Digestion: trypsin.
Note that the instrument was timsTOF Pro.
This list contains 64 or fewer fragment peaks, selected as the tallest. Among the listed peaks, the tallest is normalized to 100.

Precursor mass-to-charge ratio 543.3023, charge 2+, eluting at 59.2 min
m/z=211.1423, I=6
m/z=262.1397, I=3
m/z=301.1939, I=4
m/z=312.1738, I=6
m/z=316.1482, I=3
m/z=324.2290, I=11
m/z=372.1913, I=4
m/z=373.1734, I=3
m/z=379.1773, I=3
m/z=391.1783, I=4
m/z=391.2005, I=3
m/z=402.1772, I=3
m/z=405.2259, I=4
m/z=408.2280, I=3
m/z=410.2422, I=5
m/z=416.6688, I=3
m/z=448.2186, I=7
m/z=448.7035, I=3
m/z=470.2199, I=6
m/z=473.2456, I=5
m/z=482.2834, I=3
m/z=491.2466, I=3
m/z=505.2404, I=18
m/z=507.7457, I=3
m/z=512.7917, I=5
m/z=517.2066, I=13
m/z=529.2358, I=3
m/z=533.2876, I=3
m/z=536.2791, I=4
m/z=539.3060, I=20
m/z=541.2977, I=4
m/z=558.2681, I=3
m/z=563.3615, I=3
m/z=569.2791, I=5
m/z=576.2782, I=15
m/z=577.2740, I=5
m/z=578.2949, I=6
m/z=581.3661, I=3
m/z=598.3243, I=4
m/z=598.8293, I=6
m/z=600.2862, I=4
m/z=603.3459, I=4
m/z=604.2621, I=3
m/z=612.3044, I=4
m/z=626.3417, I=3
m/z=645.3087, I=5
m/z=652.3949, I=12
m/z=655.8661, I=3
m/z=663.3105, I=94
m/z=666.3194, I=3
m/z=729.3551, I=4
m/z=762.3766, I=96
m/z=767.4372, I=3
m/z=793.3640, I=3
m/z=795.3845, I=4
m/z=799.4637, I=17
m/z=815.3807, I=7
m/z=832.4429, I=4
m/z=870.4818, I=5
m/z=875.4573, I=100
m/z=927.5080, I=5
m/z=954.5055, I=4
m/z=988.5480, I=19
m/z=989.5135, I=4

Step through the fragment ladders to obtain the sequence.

Precursor (2+) at m/z 543.3023: neutral mass 1084.590 Da.

y ladder from the C-terminus, baseline water + proton = 19.018:
y2 262.1397: +243.1219 = maybe D + K, or R + S; order not shown
y3 448.2186: +186.0789 = W
y4 505.2404: +57.0218 = G
y5 576.2782: +71.0378 = A
y6 663.3105: +87.0323 = S
y7 762.3766: +99.0661 = V
y8 875.4573: +113.0807 = L/I
y9 988.5480: +113.0907 = L/I
What is left from the last y ion to MH+: 97.05 = P

Reading the b ions from the N-terminus, with a proton (1.007) as the start:
b2 211.1423: +210.1350 = maybe L/I + P; order not shown
b3 324.2290: +113.0867 = L/I
b? 581.3661: +257.1371 = maybe E + K, or R + T; order not shown

That gives PLLVSAGW{243.1219}; these steps do not settle the rest. L = Leu or Ile.

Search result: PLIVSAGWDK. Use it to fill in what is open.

243.1219: DK, 243.122 by calculation
Peptide mass: 1084.592 Da (calculated).

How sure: 99%
Fragment matches:
875.4573 → y8
762.3766 → y7
663.3105 → y6
988.5480 → y9
505.2404 → y4
576.2782 → y5
324.2290 → b3
448.2186 → y3
211.1423 → b2
402.1772 → int SAGW
262.1397 → y2
558.2681 → y5-H2O
581.3661 → b6